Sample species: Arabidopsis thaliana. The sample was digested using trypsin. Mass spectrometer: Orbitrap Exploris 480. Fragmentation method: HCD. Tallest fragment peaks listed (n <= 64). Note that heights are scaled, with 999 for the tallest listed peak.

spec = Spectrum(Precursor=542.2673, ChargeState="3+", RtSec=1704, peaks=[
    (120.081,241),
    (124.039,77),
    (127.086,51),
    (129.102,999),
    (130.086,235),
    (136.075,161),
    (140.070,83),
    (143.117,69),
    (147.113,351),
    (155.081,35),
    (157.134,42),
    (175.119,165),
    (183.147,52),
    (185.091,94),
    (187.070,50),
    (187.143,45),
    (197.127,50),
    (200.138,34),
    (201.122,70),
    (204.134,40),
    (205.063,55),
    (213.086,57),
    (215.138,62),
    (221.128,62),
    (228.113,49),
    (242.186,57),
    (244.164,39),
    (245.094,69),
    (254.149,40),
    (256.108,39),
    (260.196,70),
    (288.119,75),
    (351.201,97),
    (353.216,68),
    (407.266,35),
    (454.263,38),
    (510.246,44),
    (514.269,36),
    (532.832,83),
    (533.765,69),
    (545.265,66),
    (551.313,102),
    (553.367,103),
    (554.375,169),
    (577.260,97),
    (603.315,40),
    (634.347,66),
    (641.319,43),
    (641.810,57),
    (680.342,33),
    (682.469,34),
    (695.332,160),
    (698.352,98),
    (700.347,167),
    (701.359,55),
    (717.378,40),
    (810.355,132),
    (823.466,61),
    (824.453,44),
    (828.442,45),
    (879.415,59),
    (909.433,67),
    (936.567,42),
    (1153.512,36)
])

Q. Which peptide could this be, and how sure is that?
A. ETIKPM[Oxidation]VDGGTEGFK (prob. 0.99)

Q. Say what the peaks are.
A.
- 120.081: imm(F)
- 129.102: y1-18
- 130.086: y1-17
- 147.113: y1
- 213.086: b2-18
- 288.119: GTE internal
- 351.201: y3
- 454.263: b4-18
- 545.265: y11-64(2+)
- 551.313: b5-18
- 577.260: y11(2+)
- 695.332: y7
- 698.352: b6-18
- 810.355: y8
- 909.433: y9
- 1153.512: y11